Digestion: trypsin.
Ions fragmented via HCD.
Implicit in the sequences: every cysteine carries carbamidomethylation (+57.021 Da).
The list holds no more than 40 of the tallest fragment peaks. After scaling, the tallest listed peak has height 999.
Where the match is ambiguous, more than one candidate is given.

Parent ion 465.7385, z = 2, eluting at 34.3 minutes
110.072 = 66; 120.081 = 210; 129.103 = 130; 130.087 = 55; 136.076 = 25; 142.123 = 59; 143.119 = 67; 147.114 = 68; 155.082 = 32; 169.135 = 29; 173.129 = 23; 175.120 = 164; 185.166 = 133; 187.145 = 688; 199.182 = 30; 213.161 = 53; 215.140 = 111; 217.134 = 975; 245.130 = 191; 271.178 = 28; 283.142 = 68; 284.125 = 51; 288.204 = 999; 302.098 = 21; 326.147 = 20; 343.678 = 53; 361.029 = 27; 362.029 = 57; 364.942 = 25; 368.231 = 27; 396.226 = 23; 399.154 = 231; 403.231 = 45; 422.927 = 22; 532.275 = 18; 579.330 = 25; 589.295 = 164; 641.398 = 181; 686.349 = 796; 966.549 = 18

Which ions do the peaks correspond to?
y1+ +R 175.120
y2+ +I 288.204
y3+ +D 403.231
y4+ +E 532.275
y5+ +G 589.295
y6+ +P 686.349
y6++ 343.678
b2+ +PF 245.130
y2-NH3+ 271.178
a2+ 217.134
internal-PG 155.082
internal-PGE 284.125
internal-GED 302.098
internal-PGED 399.154
imm(F) 120.081

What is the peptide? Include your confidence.
PFPGEDIR (confidence 99%)

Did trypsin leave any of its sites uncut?
No missed cleavages.